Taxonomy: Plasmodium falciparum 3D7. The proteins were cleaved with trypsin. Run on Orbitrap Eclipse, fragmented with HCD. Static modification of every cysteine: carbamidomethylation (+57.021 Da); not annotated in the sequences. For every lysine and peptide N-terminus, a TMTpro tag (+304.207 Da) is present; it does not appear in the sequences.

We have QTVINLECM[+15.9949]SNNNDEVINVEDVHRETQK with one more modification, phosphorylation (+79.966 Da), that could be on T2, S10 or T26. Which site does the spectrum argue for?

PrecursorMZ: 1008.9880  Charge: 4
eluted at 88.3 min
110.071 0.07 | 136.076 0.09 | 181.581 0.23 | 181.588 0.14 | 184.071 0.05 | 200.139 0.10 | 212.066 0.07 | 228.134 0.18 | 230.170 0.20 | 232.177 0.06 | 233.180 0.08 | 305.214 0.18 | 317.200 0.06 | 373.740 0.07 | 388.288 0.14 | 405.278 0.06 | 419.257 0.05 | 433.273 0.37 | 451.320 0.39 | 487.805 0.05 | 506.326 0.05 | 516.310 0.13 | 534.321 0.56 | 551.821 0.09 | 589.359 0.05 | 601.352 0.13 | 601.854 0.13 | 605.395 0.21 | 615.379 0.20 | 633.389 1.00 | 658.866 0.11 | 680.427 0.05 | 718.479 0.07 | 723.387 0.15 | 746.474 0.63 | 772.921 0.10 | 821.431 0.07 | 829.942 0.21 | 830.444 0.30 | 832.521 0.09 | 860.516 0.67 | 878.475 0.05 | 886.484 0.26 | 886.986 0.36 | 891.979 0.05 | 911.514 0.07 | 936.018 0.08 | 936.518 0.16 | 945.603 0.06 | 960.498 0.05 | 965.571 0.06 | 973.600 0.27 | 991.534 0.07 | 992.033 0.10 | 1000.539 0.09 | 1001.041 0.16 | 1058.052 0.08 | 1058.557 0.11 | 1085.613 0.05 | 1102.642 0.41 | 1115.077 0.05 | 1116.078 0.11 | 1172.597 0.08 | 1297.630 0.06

ion(s): b3 at 633.389, b4 at 746.474 and b5 at 860.516 | fits: S10 | does not fit: T2. Agreement with y9++ at 723.387, y11++ at 829.942 and y12++ at 886.484 is found for S10 but not for T26. The modification lies on S10, hence QTVINLECM[+15.9949]S[+79.9663]NNNDEVINVEDVHRETQK.

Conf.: confident, 99%
Fragment annotation: 110.071 -> imm. H, 200.139 -> internal IN-CO, 228.134 -> internal IN, 305.214 -> intact tag, 405.278 -> a1, 433.273 -> b1, 451.320 -> y1, 506.326 -> a2, 516.310 -> b2-H2O, 534.321 -> b2, 551.821 -> y6++, 601.352 -> y7++, 601.854 -> y7++ iso1, 605.395 -> a3, 615.379 -> b3-H2O, 633.389 -> b3, 658.866 -> y8++, 680.427 -> y3, 718.479 -> a4, 723.387 -> y9++, 746.474 -> b4, 772.921 -> y10++, 821.431 -> y11-NH3++, 829.942 -> y11++, 830.444 -> y11++ iso1, 832.521 -> a5, 860.516 -> b5, 886.484 -> y12++, 886.986 -> y12++ iso1, 936.018 -> y13++, 936.518 -> y13++ iso1, 945.603 -> a6, 965.571 -> y5, 973.600 -> b6, 991.534 -> y14-H2O++, 992.033 -> y14-NH3++, 1000.539 -> y14++, 1001.041 -> y14++ iso1, 1058.052 -> y15++, 1058.557 -> y15++ iso1, 1085.613 -> b7-NH3, 1102.642 -> b7, 1115.077 -> y16++